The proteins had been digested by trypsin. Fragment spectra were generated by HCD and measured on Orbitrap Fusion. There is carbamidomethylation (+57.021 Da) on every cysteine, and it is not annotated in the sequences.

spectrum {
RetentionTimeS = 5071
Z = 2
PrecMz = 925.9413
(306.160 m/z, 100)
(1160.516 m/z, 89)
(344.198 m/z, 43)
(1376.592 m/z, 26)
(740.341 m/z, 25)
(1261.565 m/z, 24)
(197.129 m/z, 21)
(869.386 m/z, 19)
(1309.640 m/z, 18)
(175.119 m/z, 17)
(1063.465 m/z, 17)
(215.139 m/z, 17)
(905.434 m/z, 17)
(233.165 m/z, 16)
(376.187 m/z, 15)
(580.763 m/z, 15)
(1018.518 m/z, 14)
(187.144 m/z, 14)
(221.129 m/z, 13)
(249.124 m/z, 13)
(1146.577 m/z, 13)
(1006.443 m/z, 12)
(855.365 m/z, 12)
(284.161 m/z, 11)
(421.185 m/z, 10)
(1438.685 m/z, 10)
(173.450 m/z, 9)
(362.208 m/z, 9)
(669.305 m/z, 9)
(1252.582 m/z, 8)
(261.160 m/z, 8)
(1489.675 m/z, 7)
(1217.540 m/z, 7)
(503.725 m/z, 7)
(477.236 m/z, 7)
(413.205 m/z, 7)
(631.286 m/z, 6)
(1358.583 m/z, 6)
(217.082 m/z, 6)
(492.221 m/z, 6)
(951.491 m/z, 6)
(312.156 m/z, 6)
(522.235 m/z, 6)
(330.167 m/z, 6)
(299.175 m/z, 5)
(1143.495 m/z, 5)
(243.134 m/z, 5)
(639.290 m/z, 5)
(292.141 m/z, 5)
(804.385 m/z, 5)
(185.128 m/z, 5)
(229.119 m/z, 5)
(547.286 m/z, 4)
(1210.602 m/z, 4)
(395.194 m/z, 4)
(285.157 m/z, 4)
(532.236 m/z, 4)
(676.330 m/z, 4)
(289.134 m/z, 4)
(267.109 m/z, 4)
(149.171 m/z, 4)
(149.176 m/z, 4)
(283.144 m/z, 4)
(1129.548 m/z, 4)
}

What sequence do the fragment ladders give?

Given a precursor m/z of 925.9413 and a charge of 2+, the neutral mass equals 1849.868 Da.

For the y series, read from the C-terminus and start from water plus a proton (19.018):
y1 175.119: +156.101 = R
y2 306.160: +131.041 = M
y3 421.185: +115.025 = D
y4 522.235: +101.050 = T
y5 669.305: +147.070 = F
y6 740.341: +71.036 = A
y7 869.386: +129.045 = E
y8 1006.443: +137.057 = H
y9 1063.465: +57.022 = G
y10 1160.516: +97.051 = P
y11 1261.565: +101.049 = T
y12 1376.592: +115.027 = D
y13 1489.675: +113.083 = L/I
MH+ minus the last y ion: 361.20 = a stretch that the mass alone does not identify

b series, read from the N-terminus, beginning at a proton (1.007):
b2 215.139: +214.132 = a gap (could be L/I + T, in either order)
b3 362.208: +147.069 = F

What the steps support is (214.132 Da)FLDTPGHEAFTDMR; they leave the rest open. Each L may be isoleucine.

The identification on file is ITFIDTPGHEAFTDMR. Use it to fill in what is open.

Gap 214.132 -> IT (214.132)
The whole peptide comes to 1849.867 Da, against 1849.868 measured.

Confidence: near certain
Fragment ions: 175.119 (y1), 306.160 (y2), 421.185 (y3), 522.235 (y4), 669.305 (y5), 740.341 (y6), 869.386 (y7), 1006.443 (y8), 503.725 (y8++), 1063.465 (y9), 532.236 (y9++), 1160.516 (y10), 580.763 (y10++), 1261.565 (y11), 631.286 (y11++), 1376.592 (y12), 1489.675 (y13), 215.139 (b2), 362.208 (b3), 289.134 (y2-NH3), 1143.495 (y10-NH3), 1358.583 (y12-H2O), 197.129 (b2-H2O), 344.198 (b3-H2O), 187.144 (a2), 217.082 (DT internal), 221.129 (TF-CO internal), 229.119 (ID internal), 233.165 (FI-CO internal), 249.124 (TF internal), 261.160 (FI internal), 267.109 (HE internal), 292.141 (PGH internal), 312.156 (IDT-H2O internal), 330.167 (IDT internal), 376.187 (FID internal), 477.236 (TFID internal), 492.221 (PGHEA internal), 639.290 (PGHEAF internal)